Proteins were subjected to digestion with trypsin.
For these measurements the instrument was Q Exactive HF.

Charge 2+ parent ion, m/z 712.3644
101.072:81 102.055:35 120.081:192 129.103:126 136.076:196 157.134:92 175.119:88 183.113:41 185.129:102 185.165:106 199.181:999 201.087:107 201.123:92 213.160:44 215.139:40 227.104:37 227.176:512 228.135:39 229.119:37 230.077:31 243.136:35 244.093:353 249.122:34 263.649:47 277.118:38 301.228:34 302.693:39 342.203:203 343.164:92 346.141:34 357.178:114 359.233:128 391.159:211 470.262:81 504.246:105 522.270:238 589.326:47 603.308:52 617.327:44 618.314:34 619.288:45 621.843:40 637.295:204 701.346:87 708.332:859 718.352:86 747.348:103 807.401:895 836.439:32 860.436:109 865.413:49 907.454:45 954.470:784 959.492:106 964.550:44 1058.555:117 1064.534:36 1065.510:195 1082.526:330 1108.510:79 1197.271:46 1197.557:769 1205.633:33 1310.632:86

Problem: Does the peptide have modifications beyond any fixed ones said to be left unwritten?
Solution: No, there is none to report.

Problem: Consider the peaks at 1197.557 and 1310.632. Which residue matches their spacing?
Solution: Delta = 113.075; match: leucine or isoleucine (L/I) (residue mass 113.084).

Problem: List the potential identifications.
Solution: LLDQFVADRFEA, very high, 99%

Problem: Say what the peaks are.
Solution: {"immonium Q": 101.072, "immonium E": 102.055, "immonium F": 120.081, "a(2)": 199.181, "y(2)-H2O": 201.087, "int(LD-CO)": 201.123, "b(2)": 227.176, "int(LD)": 229.119, "int(DQ)": 244.093, "int(FE-CO)": 249.122, "int(FE)": 277.118, "b(3)": 342.203, "int(LDQ)": 357.178, "int(DQF)": 391.159, "b(4)": 470.262, "int(LDQF)": 504.246, "y(4)": 522.270, "b(5)": 617.327, "y(5)-H2O": 619.288, "y(5)": 637.295, "y(6)": 708.332, "y(7)": 807.401, "y(8)": 954.470, "b(9)": 1058.555, "y(9)-NH3": 1065.510, "y(9)": 1082.526, "y(10)": 1197.557, "b(10)": 1205.633, "y(11)": 1310.632}

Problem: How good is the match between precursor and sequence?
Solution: m/z (calc) = 712.3644; error = -0.1 ppm.

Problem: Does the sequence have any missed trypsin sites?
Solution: Yes, 1; the enzyme did not cut after R9.

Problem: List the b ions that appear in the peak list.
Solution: b2, b3, b4, b5, b9 and b10.

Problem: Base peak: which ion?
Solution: The m/z 199.181 peak is a(2), meaning the first 2 residues (LL), charge 1+, minus CO.